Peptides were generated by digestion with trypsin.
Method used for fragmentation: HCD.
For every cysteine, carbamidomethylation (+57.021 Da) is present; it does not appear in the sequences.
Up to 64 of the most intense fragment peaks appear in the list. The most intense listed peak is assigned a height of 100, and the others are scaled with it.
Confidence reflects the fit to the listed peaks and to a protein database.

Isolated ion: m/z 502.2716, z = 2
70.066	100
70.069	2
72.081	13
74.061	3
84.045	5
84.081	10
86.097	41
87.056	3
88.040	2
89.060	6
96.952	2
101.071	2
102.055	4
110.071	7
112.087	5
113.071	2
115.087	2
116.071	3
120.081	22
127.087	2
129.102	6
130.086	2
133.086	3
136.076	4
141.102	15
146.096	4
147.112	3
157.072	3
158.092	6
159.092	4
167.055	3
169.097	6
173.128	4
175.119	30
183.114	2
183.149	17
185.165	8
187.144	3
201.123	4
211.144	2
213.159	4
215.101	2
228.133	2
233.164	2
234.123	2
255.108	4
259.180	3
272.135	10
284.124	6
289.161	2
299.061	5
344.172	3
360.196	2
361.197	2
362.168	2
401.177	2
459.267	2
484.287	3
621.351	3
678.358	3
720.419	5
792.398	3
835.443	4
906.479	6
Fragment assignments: 70.07 P immonium, 72.08 V immonium, 86.10 L/I immonium, 88.04 D immonium, 112.09 R-NH3 immonium, 120.08 F immonium, 141.10 a2, 158.09 y1-NH3, 159.09 W immonium, 169.10 b2, 175.12 y1, 215.10 internal-DV, 284.12 b3, 344.17 y2-NH3, 361.20 y2, 362.17 internal-DVF, 621.35 y4, 720.42 y5, 835.44 y6, 906.48 y7
Likeliest peptide: PADVFLWR
Match confidence: confident, 99%
Other possibilities: nothing close
Chemical formula: C49H70N12O11 | Cleavages seen: 6 of 7 | Precursor neutral mass: 1002.529 Da | Residues whose order the peaks leave open: F5-L6